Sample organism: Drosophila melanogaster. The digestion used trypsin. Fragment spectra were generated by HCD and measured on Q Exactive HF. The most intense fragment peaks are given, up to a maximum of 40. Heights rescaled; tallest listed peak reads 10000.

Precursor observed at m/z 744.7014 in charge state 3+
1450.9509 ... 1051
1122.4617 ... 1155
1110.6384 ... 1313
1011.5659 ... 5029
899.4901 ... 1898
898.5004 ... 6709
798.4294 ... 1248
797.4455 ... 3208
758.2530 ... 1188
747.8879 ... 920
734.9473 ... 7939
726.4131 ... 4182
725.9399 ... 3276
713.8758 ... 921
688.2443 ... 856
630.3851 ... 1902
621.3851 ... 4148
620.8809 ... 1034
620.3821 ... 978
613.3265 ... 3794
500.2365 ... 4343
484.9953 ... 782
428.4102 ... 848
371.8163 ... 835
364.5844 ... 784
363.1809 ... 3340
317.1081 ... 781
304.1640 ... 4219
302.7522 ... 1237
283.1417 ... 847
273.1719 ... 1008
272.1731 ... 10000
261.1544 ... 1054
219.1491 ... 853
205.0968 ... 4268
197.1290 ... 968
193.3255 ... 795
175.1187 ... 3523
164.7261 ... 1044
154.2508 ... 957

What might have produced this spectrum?
- FGVMENQSNDVLTAIIHGMR, 99%

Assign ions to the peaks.
y1	175.12
b2	205.10
b3	304.16
internal-SND	317.11
y3	363.18
y4	500.24
y5	613.33
y13 2+	713.88
y6	726.41
y7	797.45
y8	898.50
y9	1011.57
y10	1110.64
b10	1122.46